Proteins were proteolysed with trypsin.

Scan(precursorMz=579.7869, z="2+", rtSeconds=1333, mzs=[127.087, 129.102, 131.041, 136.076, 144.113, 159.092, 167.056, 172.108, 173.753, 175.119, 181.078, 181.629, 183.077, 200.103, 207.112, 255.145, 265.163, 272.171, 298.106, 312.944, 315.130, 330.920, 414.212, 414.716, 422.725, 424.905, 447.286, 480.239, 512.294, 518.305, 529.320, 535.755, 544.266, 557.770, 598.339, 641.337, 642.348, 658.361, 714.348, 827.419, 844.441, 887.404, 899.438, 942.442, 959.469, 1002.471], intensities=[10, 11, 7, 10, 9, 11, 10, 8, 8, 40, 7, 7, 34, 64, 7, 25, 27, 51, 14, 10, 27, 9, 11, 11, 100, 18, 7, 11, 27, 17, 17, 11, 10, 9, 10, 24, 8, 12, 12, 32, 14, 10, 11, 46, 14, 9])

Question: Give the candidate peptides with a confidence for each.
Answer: AQDWETRPR
Reliability: confident, 99%

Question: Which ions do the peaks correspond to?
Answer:
imm. W: 159.092
a2: 172.108
y1: 175.119
b2-NH3: 183.077
b2: 200.103
y2-NH3: 255.145
y4²⁺: 265.163
y2: 272.171
b3-NH3: 298.106
b3: 315.130
y6-NH3²⁺: 414.212
y6-NH3²⁺ 13C: 414.716
y6²⁺: 422.725
y7²⁺: 480.239
y4-NH3: 512.294
y4: 529.320
y8-NH3²⁺: 535.755
y8²⁺: 544.266
y5-NH3: 641.337
y5: 658.361
y6-NH3: 827.419
y6: 844.441
b7: 887.404
y7-NH3: 942.442
y7: 959.469

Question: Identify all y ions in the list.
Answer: y1, y2, y4, y5, y6, y7 and y8.

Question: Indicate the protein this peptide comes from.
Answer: HS24/P52 protein (PTSG_04156, F2U6R9, Salpingoeca rosetta), residues 713 to 721.